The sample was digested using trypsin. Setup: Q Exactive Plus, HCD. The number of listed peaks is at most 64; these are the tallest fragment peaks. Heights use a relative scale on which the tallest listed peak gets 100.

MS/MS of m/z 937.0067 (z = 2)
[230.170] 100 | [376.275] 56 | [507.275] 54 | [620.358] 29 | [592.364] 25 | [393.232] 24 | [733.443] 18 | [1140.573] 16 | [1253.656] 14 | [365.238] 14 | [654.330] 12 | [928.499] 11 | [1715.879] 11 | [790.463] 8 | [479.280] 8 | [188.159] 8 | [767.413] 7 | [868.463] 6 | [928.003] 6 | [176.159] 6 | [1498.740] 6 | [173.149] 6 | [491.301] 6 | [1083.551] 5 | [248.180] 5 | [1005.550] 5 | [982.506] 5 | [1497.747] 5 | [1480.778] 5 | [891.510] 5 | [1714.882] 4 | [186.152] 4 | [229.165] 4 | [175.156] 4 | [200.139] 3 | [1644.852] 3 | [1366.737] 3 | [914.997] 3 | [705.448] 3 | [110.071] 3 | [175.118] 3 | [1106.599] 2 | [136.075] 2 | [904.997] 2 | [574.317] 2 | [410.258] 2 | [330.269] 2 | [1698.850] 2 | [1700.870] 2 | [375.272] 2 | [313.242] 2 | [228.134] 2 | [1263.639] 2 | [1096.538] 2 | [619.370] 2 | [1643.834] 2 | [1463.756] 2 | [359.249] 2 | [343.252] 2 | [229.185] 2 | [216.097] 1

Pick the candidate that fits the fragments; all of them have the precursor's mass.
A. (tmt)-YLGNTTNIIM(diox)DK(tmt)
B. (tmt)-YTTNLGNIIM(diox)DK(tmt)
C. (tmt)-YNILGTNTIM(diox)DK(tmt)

The peptide is (tmt)-YNILGTNTIM(diox)DK(tmt) (C). The number of matched b and y ions is 8 for A, 8 for B and 20 for C.

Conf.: 90%
Interpreted peaks: 230.170: tag ion; 376.275: y1; 507.275: b2; 620.358: b3; 592.364: a3; 393.232: b1; 733.443: b4; 1140.573: y8; 1253.656: y9; 365.238: a1; 654.330: y3; 928.499: p-NH3++; 790.463: b5; 479.280: a2; 767.413: y4; 868.463: y5; 928.003: p-H2O++; 1498.740: b11 isotope; 491.301: y2; 1083.551: y7; 1005.550: b7; 982.506: y6; 1497.747: b11; 1480.778: y11; 891.510: b6; 200.139: NI-CO internal; 1366.737: y10; 705.448: a4; 1106.599: b8; 136.075: imm(Y); 228.134: NI internal; 1463.756: y11-NH3; 359.249: y1-NH3; 216.097: TN internal